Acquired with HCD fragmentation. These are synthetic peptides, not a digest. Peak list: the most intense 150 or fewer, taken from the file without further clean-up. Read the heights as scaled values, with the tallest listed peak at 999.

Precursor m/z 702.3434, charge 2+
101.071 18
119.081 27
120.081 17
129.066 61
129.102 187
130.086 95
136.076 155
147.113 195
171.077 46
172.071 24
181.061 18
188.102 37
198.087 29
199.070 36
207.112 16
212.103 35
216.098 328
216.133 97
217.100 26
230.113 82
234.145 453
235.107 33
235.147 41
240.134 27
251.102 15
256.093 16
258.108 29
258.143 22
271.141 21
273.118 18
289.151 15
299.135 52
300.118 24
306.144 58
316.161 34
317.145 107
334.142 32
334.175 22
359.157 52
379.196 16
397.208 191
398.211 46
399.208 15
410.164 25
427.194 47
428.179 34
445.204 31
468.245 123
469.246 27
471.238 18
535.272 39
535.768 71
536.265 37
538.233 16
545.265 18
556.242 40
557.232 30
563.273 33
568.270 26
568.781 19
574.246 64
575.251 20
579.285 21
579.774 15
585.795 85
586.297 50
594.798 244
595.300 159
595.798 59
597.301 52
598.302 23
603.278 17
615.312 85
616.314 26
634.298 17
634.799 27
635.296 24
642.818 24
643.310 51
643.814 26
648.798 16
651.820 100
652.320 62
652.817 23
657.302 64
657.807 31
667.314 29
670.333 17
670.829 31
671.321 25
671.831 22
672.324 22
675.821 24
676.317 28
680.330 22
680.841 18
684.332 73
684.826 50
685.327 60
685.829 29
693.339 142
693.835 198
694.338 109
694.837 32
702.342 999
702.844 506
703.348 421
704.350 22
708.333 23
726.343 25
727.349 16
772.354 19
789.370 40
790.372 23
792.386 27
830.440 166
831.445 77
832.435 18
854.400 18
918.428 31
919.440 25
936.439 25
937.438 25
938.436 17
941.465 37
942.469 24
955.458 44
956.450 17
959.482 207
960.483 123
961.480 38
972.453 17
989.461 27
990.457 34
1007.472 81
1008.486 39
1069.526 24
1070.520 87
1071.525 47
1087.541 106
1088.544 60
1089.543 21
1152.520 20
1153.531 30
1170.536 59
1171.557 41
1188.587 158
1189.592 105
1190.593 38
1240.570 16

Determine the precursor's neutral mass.
Applying (m/z − 1.00728) × 2 yields 1402.672 Da.

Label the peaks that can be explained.
- 101.071: Imm-Q
- 120.081: Imm-F
- 129.102: y1-H2O+
- 130.086: y1-NH3+
- 136.076: Imm-Y
- 147.113: y1+
- 188.102: a2+
- 198.087: b2-H2O+
- 199.070: b2-NH3+
- 207.112: internal SF-CO
- 212.103: internal TQ-H2O
- 216.098: b2+
- 216.133: y2-H2O+
- 217.100: b2+ iso1
- 230.113: internal TQ
- 234.145: y2+
- 235.107: internal SF
- 235.147: y2+ iso1
- 240.134: internal EK-H2O
- 251.102: internal YS
- 258.108: internal QE
- 258.143: internal EK
- 289.151: a3+
- 299.135: b3-H2O+
- 300.118: b3-NH3+
- 306.144: internal SFA
- 317.145: b3+
- 359.157: internal TQE
- 379.196: y3-H2O+
- 397.208: y3+
- 398.211: y3+ iso1
- 427.194: b4-H2O+
- 428.179: b4-NH3+
- 445.204: b4+
- 468.245: y4+
- 469.246: y4+ iso1
- 471.238: y8-H2O++
- 535.272: y9-H2O++
- 574.246: b5+
- 575.251: b5+ iso1
- 585.795: y10-H2O++
- 586.297: y10-H2O++ iso1
- 594.798: y10++
- 595.300: y10++ iso1
- 595.798: y10++ iso2
- 597.301: y5-H2O+
- 598.302: y5-H2O+ iso1
- 615.312: y5+
- 616.314: y5+ iso1
- 642.818: y11-H2O++
- 643.310: y11-NH3++
- 643.814: y11-NH3++ iso1
- 651.820: y11++
- 652.320: y11++ iso1
- 652.817: y11++ iso2
- 684.332: b6-H2O+
- 693.339: prec-H2O++
- 693.835: prec-NH3++
- 694.338: prec-NH3++ iso1
- 694.837: prec-NH3++ iso2
- 702.342: prec++
- 702.844: prec++ iso1
- 703.348: prec++ iso2
- 789.370: b7+
- 790.372: b7+ iso1
- 830.440: y7+
- 831.445: y7+ iso1
- 918.428: b8-H2O+
- 936.439: b8+
- 937.438: b8+ iso1
- 938.436: b8+ iso2
- 941.465: y8-H2O+
- 942.469: y8-H2O+ iso1
- 959.482: y8+
- 960.483: y8+ iso1
- 961.480: y8+ iso2
- 989.461: b9-H2O+
- 990.457: b9-NH3+
- 1007.472: b9+
- 1069.526: y9-H2O+
- 1070.520: y9-NH3+
- 1071.525: y9-NH3+ iso1
- 1087.541: y9+
- 1088.544: y9+ iso1
- 1089.543: y9+ iso2
- 1170.536: b10+
- 1171.557: y10-NH3+
- 1188.587: y10+
- 1189.592: y10+ iso1
- 1190.593: y10+ iso2

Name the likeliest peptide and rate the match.
TNTQEKSFAYSK (prob. 99%)